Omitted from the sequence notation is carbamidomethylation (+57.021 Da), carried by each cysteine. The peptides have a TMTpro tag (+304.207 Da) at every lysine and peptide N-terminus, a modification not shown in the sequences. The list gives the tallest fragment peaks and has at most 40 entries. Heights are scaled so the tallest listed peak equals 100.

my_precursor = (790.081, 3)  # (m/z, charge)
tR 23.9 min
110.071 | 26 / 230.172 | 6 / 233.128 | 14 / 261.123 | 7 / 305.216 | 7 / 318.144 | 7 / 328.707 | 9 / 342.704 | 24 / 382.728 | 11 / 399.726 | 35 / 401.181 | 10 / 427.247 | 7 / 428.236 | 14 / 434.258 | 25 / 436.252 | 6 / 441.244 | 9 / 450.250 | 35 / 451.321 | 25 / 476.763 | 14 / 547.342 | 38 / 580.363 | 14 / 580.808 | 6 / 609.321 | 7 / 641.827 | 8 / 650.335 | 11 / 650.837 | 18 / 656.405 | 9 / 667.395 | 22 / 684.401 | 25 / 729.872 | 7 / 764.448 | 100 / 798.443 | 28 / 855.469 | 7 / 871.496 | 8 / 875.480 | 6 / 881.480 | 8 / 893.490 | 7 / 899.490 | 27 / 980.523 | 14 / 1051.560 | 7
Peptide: ELHNTPYGTASEPSEK
Confidence in the match: firm, 99%
PTMs: only the fixed ones | Chemical formula: C91[13C]14H164N22[15N]4O35 | Bonds covered: 12 of 15 | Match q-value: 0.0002 | Protein: BTB/POZ domain-containing protein KCTD5 (KCTD5, Q9NXV2) | Location: 208-223 | Neutral mass: 2367.221 Da | Order not fixed by the main ion series: P6-T9
Peaks accounted for: 110.071 (H immonium), 233.128 (internal-PY-CO), 261.123 (internal-PY), 305.216 (cleaved tag), 318.144 (internal-PYG), 342.704 (b3 2+), 382.728 (y4 2+), 399.726 (b4 2+), 434.258 (b1), 441.244 (b5-H2O 2+), 450.250 (b5 2+), 451.321 (y1), 547.342 (b2), 580.363 (y2), 650.335 (b9-H2O 2+), 650.837 (b9-H2O 2+ isotope), 656.405 (a3), 667.395 (y3), 684.401 (b3), 764.448 (y4), 798.443 (b4), 871.496 (a5), 875.480 (y5-H2O), 881.480 (b5-H2O), 893.490 (y5), 899.490 (b5), 980.523 (y6), 1051.560 (y7)

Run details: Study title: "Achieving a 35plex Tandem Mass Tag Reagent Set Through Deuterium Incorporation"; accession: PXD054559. The sample was obtained from Homo sapiens. Recorded for this sample: material: cells. Digest: trypsin. Peptide fragmentation: HCD.